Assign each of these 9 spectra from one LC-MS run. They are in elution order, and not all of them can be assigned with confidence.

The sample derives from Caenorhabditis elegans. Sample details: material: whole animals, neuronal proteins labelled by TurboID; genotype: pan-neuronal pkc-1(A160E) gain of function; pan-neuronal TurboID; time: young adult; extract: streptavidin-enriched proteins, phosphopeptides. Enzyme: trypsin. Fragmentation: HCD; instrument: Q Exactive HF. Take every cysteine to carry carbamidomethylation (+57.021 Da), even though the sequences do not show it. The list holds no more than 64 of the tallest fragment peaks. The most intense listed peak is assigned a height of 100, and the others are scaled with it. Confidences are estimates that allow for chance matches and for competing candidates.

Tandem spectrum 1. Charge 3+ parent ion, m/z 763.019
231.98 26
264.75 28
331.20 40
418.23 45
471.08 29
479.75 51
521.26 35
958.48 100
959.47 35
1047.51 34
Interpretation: KRTESEASGTTT[Phospho]PQSEVSPSK
Chance of being right: 0.65
Lower-ranked matches: KRTESEASGTT[Phospho]TPQSEVSPSK, 0.15
These differ only in where the modification sits.
Precursor neutral mass: 2286.035 Da
Annotated peaks, assuming the first:
231.98 26 unassigned
264.75 28 unassigned
331.20 40 y3
418.23 45 y4
471.08 29 unassigned
479.75 51 y9 2+
521.26 35 y10-H3PO4 2+
958.48 100 y9
959.47 35 unassigned
1047.51 34 b10

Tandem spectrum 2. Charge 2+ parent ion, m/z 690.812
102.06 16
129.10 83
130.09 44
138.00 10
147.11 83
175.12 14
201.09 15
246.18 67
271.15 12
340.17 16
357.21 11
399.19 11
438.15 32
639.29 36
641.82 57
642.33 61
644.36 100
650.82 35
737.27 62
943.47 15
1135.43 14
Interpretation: NRS[Phospho]PSDPTAEVK
Chance of being right: 0.90
Organism: Caenorhabditis elegans
Precursor neutral mass: 1379.609 Da
Annotated peaks:
102.06 16 imm(E)
129.10 83 y1-H2O
130.09 44 y1-NH3
138.00 10 unassigned
147.11 83 y1
175.12 14 unassigned
201.09 15 internal-AE
246.18 67 y2
271.15 12 b2
340.17 16 b3-H3PO4
357.21 11 y3-H2O
399.19 11 internal-PTAE
438.15 32 b3
639.29 36 b6-H3PO4
641.82 57 parent-H3PO4 2+
642.33 61 unassigned
644.36 100 y6
650.82 35 unassigned
737.27 62 b6
943.47 15 y9
1135.43 14 b10

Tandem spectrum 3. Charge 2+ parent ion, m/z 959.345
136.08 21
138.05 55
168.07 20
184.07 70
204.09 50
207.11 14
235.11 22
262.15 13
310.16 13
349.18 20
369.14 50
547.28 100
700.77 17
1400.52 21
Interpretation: YAGQYS[Phospho]DDEDM[Oxidation]PTSSR
Chance of being right: 0.90
Organism: Caenorhabditis elegans
Precursor neutral mass: 1916.675 Da
Annotated peaks:
136.08 21 imm(Y)
138.05 55 unassigned
168.07 20 unassigned
184.07 70 unassigned
204.09 50 unassigned
207.11 14 a2
235.11 22 b2
262.15 13 y2
310.16 13 unassigned
349.18 20 y3
369.14 50 unassigned
547.28 100 y5
700.77 17 y12-H3PO4 2+
1400.52 21 y12-H3PO4

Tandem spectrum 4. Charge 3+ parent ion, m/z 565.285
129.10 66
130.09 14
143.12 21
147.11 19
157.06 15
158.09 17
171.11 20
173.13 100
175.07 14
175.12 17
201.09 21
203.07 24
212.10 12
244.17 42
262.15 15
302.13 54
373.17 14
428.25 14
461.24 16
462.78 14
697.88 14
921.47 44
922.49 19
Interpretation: SDVAVAETPAVKT[Phospho]PTK
Chance of being right: 0.85
Precursor neutral mass: 1692.833 Da
Annotated peaks:
129.10 66 y1-H2O
130.09 14 y1-NH3
143.12 21 unassigned
147.11 19 y1
157.06 15 unassigned
158.09 17 unassigned
171.11 20 unassigned
173.13 100 unassigned
175.07 14 a2
175.12 17 unassigned
201.09 21 unassigned
203.07 24 b2
212.10 12 unassigned
244.17 42 unassigned
262.15 15 unassigned
302.13 54 b3
373.17 14 b4
428.25 14 y4-H3PO4
461.24 16 y8 2+
462.78 14 y9-H3PO4 2+
697.88 14 unassigned
921.47 44 y8
922.49 19 unassigned

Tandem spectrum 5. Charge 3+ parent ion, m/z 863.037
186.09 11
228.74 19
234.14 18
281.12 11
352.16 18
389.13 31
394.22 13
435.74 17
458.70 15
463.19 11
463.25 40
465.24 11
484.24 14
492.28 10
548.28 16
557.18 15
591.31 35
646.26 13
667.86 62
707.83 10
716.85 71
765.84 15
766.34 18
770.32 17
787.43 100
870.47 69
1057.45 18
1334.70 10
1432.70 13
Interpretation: ANSGEDPVSAEPGS[Phospho]GAIT[Phospho]PVQTQSK
Chance of being right: 0.90
Organism: Caenorhabditis elegans
Precursor neutral mass: 2586.089 Da
Annotated peaks:
186.09 11 b2
228.74 19 unassigned
234.14 18 y2
281.12 11 unassigned
352.16 18 unassigned
389.13 31 internal-SGED
394.22 13 y7 2+
435.74 17 y8-H3PO4 2+
458.70 15 unassigned
463.19 11 internal-AIT[Phospho]P
463.25 40 y4
465.24 11 unassigned
484.24 14 unassigned
492.28 10 y9-H3PO4 2+
548.28 16 unassigned
557.18 15 b6-NH3
591.31 35 y5
646.26 13 unassigned
667.86 62 unassigned
707.83 10 unassigned
716.85 71 y14-H3PO4 2+
765.84 15 y14 2+
766.34 18 y14 2+ iso1
770.32 17 b8
787.43 100 y7
870.47 69 y8-H3PO4
1057.45 18 b11
1334.70 10 unassigned
1432.70 13 y14-H3PO4

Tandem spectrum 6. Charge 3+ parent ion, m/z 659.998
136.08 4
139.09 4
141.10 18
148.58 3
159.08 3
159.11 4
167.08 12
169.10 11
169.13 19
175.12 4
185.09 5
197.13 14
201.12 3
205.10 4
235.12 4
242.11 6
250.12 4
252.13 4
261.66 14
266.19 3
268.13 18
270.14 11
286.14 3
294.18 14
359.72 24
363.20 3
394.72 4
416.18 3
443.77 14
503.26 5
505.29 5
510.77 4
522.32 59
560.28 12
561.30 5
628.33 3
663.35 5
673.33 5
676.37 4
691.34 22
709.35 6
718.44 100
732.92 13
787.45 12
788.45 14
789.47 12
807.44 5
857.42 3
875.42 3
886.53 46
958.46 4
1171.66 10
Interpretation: ASTSS[Phospho]PPVPSTPAPVPHIR
Chance of being right: 0.65
Lower-ranked matches: ASTS[Phospho]SPPVPSTPAPVPHIR, 0.10; AST[Phospho]SSPPVPSTPAPVPHIR, 0.10
These differ only in where the modification sits.
Organism: Caenorhabditis elegans
Precursor neutral mass: 1976.972 Da
Annotated peaks, assuming the first:
136.08 4 unassigned
139.09 4 unassigned
141.10 18 internal-PA-CO
148.58 3 unassigned
159.08 3 b2
159.11 4 unassigned
167.08 12 internal-PS-H2O
169.10 11 internal-PA
169.13 19 internal-PV-CO
175.12 4 y1
185.09 5 internal-PS
197.13 14 internal-PV
201.12 3 unassigned
205.10 4 unassigned
235.12 4 internal-PH
242.11 6 b3-H2O
250.12 4 unassigned
252.13 4 internal-TPA-H2O
261.66 14 y4 2+
266.19 3 unassigned
268.13 18 internal-PST-H2O
270.14 11 internal-TPA
286.14 3 internal-PST
294.18 14 internal-PPV
359.72 24 y6 2+
363.20 3 unassigned
394.72 4 unassigned
416.18 3 b5-H3PO4
443.77 14 y8 2+
503.26 5 unassigned
505.29 5 y4-NH3
510.77 4 unassigned
522.32 59 y4
560.28 12 unassigned
561.30 5 unassigned
628.33 3 unassigned
663.35 5 unassigned
673.33 5 unassigned
676.37 4 unassigned
691.34 22 unassigned
709.35 6 b8-H3PO4
718.44 100 y6
732.92 13 y14 2+
787.45 12 unassigned
788.45 14 unassigned
789.47 12 y7
807.44 5 unassigned
857.42 3 unassigned
875.42 3 unassigned
886.53 46 y8
958.46 4 unassigned
1171.66 10 y11

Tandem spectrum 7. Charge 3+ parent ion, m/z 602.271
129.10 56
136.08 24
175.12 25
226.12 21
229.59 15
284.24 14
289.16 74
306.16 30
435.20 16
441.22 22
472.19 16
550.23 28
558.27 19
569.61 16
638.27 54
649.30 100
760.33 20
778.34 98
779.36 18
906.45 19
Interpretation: RTS[Phospho]NVFNKEVDEMR
Chance of being right: 0.60
Lower-ranked matches: RT[Phospho]SNVFNKEVDEMR, 0.35
These differ only in where the modification sits.
Organism: Caenorhabditis elegans
Precursor neutral mass: 1803.791 Da
Annotated peaks, assuming the first:
129.10 56 unassigned
136.08 24 unassigned
175.12 25 y1
226.12 21 unassigned
229.59 15 unassigned
284.24 14 unassigned
289.16 74 unassigned
306.16 30 y2
435.20 16 y3
441.22 22 b4-H3PO4
472.19 16 unassigned
550.23 28 y4
558.27 19 unassigned
569.61 16 parent-H3PO4 3+
638.27 54 b5
649.30 100 y5
760.33 20 y6-H2O
778.34 98 y6
779.36 18 unassigned
906.45 19 y7

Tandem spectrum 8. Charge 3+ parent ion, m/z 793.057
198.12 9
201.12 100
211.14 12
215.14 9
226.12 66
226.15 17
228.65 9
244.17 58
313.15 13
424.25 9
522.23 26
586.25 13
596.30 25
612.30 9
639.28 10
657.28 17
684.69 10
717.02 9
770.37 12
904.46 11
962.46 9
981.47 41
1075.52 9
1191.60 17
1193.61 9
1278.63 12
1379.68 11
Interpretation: DIPQSSADALTSPITTKEPT[Phospho]PK
Chance of being right: 0.90
Organism: Caenorhabditis elegans
Precursor neutral mass: 2376.149 Da
Annotated peaks:
198.12 9 internal-PQ-CO
201.12 100 a2
211.14 12 internal-IP
215.14 9 internal-LT
226.12 66 internal-PQ
226.15 17 y2-H2O
228.65 9 unassigned
244.17 58 y2
313.15 13 internal-PQS
424.25 9 y4-H3PO4
522.23 26 y4
586.25 13 internal-PQSSAD
596.30 25 y10 2+
612.30 9 unassigned
639.28 10 unassigned
657.28 17 unassigned
684.69 10 unassigned
717.02 9 y20 3+
770.37 12 unassigned
904.46 11 unassigned
962.46 9 y18 2+
981.47 41 y8
1075.52 9 unassigned
1191.60 17 y10
1193.61 9 unassigned
1278.63 12 y11
1379.68 11 y12

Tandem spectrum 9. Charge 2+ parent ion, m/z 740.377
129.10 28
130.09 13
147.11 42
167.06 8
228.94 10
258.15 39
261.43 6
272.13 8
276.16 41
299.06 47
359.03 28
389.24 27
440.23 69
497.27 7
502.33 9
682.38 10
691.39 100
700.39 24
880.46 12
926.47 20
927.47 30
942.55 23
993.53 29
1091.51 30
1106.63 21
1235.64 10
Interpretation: RDVS[Phospho]PETLLIEK
Chance of being right: 0.99
Organism: Caenorhabditis elegans
Precursor neutral mass: 1478.739 Da
Annotated peaks:
129.10 28 y1-H2O
130.09 13 y1-NH3
147.11 42 y1
167.06 8 unassigned
228.94 10 unassigned
258.15 39 y2-H2O
261.43 6 unassigned
272.13 8 b2
276.16 41 y2
299.06 47 unassigned
359.03 28 unassigned
389.24 27 y3
440.23 69 b4-H3PO4
497.27 7 b9-H3PO4 2+
502.33 9 y4
682.38 10 unassigned
691.39 100 parent-H3PO4 2+
700.39 24 unassigned
880.46 12 b8-H3PO4
926.47 20 unassigned
927.47 30 unassigned
942.55 23 y8
993.53 29 b9-H3PO4
1091.51 30 b9
1106.63 21 b10-H3PO4
1235.64 10 unassigned